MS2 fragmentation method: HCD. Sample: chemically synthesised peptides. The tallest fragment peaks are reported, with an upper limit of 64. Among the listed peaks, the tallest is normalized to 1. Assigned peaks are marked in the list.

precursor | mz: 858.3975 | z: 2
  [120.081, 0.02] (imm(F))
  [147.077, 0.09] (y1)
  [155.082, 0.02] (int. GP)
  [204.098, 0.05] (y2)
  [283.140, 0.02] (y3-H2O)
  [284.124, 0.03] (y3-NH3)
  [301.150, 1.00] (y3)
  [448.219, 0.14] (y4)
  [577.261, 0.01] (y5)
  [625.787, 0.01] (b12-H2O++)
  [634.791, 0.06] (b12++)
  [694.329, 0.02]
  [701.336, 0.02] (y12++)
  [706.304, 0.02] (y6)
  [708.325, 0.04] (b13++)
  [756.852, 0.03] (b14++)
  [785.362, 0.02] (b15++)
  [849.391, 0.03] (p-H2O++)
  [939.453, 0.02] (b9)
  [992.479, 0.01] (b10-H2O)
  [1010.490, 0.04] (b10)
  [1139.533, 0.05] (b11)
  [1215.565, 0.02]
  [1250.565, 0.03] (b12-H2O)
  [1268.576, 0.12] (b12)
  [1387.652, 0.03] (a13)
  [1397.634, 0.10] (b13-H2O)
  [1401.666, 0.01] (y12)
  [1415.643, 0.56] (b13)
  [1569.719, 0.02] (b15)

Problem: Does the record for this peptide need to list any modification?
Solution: No modification to report.

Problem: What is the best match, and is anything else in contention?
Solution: EAGGPEERLAEEFPGQ
Match confidence: 99%

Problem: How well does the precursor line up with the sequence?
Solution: The error is +0.4 ppm relative to the theoretical m/z of 858.3972.

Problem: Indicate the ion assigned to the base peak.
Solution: At m/z 301.150 the ion is y3, which denotes the last 3 residues (PGQ), charge 1+.

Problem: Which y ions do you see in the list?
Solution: y1, y2, y3, y4, y5, y6 and y12.

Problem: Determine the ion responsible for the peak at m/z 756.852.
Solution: m/z 756.852 = b14++; the first 14 residues (EAGGPEERLAEEFP), charge 2+.